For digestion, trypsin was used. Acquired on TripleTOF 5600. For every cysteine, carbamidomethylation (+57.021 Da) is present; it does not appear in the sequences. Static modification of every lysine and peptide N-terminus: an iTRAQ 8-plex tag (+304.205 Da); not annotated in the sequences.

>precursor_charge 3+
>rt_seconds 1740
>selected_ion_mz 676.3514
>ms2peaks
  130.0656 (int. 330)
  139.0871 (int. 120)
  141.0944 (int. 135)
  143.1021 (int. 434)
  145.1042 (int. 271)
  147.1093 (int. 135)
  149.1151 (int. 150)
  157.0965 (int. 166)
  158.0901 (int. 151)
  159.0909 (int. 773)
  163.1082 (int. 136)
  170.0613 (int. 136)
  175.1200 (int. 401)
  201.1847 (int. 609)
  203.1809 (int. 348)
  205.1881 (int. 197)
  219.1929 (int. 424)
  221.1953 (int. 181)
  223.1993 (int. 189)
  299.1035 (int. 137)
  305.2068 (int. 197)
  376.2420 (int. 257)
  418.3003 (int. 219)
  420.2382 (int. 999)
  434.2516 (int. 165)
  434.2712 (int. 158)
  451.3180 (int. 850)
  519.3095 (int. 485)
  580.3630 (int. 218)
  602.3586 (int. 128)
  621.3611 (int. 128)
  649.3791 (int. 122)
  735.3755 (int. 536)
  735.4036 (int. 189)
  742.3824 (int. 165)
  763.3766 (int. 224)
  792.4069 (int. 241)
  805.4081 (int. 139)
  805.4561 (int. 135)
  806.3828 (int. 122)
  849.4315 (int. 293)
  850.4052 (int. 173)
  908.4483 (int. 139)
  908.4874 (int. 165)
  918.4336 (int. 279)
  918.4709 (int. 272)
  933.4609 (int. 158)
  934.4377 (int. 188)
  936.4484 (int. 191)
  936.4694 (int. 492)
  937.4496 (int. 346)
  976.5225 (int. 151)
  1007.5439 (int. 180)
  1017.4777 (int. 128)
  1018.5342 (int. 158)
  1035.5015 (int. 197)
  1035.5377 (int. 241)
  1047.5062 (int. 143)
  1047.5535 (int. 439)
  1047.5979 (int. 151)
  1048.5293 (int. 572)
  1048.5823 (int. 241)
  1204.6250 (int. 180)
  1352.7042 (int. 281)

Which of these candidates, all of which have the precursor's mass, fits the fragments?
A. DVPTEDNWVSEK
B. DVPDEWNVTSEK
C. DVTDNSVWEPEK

The answer is C, DVTDNSVWEPEK.

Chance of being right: 99%
Identified fragments:
m/z 451.3180: y1
m/z 580.3630: y2
m/z 420.2382: b1
m/z 519.3095: b2
m/z 735.3755: b4
m/z 849.4315: b5
m/z 936.4484: b6
m/z 1035.5377: b7
m/z 918.4336: b6-H2O
m/z 159.0909: imm(W)